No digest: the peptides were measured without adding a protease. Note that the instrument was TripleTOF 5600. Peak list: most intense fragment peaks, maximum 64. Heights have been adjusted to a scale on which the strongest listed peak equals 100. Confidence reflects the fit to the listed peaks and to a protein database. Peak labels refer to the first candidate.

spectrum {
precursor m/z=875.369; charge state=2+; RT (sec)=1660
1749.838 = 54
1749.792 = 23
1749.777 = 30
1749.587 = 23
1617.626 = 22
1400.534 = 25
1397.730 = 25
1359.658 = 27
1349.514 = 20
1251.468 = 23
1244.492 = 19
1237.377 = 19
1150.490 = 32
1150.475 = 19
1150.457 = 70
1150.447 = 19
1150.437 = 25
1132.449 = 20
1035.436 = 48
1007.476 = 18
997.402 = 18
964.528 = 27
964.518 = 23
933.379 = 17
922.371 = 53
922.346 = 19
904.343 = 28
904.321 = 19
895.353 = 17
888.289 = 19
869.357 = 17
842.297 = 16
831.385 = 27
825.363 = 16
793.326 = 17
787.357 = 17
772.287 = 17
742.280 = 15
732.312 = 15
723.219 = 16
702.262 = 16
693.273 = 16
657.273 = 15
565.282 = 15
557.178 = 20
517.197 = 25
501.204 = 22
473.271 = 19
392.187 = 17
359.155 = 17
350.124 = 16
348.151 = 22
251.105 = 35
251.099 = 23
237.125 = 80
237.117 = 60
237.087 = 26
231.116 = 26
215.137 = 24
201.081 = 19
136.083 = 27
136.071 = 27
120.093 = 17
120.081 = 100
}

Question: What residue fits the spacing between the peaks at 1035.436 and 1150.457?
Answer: Gap 115.021: aspartate (D), residue mass 115.027.

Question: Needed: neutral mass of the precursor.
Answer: The value is 1748.723 Da, the product of (m/z − 1.00728) and 2.

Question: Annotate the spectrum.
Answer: 120.081 -> immonium F | 237.125 -> y2 | 348.151 -> y3-H2O | 359.155 -> b3 | 657.273 -> b11(2+) | 702.262 -> b6 | 904.343 -> b8-H2O | 922.346 -> b8 | 1035.436 -> b9 | 1132.449 -> b10-H2O | 1150.457 -> b10

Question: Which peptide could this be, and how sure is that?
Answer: DDKNNDGYIDYAEFA
P(correct): 99%
Could also be: none close

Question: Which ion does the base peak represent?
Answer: m/z 120.081 = immonium F; the immonium ion of phenylalanine.

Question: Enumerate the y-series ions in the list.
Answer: y2.